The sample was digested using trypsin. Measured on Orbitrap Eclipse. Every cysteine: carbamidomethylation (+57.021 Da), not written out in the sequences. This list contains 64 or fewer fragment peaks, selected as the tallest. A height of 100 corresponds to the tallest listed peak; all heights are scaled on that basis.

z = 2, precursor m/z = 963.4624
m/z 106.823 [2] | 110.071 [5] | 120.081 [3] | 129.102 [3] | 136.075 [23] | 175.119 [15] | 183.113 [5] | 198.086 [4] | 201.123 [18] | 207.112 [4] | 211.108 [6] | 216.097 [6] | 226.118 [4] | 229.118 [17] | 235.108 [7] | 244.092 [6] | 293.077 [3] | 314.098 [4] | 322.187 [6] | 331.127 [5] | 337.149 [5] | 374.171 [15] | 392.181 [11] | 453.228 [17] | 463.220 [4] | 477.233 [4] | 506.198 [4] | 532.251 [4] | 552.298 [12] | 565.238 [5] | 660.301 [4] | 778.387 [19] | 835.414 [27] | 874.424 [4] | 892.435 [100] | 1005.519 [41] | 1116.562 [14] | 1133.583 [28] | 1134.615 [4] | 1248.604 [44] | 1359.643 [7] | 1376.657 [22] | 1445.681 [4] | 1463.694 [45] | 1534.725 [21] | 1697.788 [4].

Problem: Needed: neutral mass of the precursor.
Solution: A neutral mass of 1924.910 Da follows from (m/z − 1.00728) × 2.

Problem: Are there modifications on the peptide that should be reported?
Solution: No, there is none to report.

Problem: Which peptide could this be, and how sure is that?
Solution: EVYASQDQLGGPEVMFR (90%)

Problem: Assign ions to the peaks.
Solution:
120.081: imm. F
136.075: imm. Y
175.119: y1
198.086: int. SQ-H2O
201.123: a2
207.112: int. YA-CO
211.108: b2-H2O
216.097: int. SQ
229.118: b2
235.108: int. YA
244.092: int. QD
322.187: y2
331.127: int. SQD
374.171: b3-H2O
392.181: b3
453.228: y3
463.220: b4
552.298: y4
660.301: b6-H2O
778.387: y6
835.414: y7
874.424: y8-H2O
892.435: y8
1005.519: y9
1133.583: y10
1248.604: y11
1359.643: y12-NH3
1376.657: y12
1445.681: y13-H2O
1463.694: y13
1534.725: y14
1697.788: y15

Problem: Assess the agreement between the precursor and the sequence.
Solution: The theoretical value, m/z 963.4567, yields a relative error of +5.9 ppm.

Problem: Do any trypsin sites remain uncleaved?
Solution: No.

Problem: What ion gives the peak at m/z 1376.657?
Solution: m/z 1376.657 = y12; the last 12 residues (QDQLGGPEVMFR), charge 1+.

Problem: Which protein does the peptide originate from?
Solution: Acetyl-CoA carboxylase ACC1 (ACC1, S8FE00), residues 2155 to 2171.